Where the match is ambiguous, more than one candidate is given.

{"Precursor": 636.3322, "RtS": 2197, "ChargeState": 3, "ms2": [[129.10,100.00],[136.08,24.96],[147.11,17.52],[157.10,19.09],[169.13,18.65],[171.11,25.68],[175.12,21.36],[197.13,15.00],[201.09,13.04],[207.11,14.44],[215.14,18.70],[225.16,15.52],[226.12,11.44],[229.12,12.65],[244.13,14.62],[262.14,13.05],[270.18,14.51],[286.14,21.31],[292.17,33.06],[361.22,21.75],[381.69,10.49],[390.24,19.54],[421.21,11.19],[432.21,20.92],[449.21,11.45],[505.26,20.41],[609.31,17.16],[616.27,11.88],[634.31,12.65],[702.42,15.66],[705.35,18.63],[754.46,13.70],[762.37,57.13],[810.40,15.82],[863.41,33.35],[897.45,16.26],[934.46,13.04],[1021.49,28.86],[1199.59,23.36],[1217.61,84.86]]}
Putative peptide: IGVEYKPVSATGAEDKDK
Estimated confidence: very high
Theoretical neutral mass: 1905.9684 Da
Error: +3.4 ppm
Share of listed intensity explained: 84%
Bonds covered: 14 of 17
Protein: Bifunctional glutamate/proline--tRNA ligase (EPRS1, P07814)
Location: 946-963
Taxon: Homo sapiens
Measured neutral mass: 1905.975 Da
Stretches of unproven order: E4-K6, P7-V8
Annotated peaks: 129.10: y1-H2O | 1217.61: y12 | 762.37: y7 | 863.41: y8 | 292.17: int(YK) | 1021.49: y10 | 171.11: b2 | 136.08: imm. Y | 1199.59: y12-H2O | 286.14: int(GVE) | 432.21: y8++ | 505.26: y4 | 390.24: y3 | 157.10: int(GV) | 169.13: int(PV-CO) | 705.35: y6 | 147.11: y1 | 609.31: y12++ | 897.45: y17++ | 810.40: y15-H2O++ | 197.13: int(PV) | 244.13: y2-H2O | 270.18: b3 | 262.14: y2 | 201.09: int(AE) | 934.46: y9 | 229.12: int(VE) | 634.31: y5 | 449.21: int(GVEY) | 421.21: int(EYK) | 381.69: y7++

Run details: Source species: Homo sapiens. Note that fragmentation was by HCD.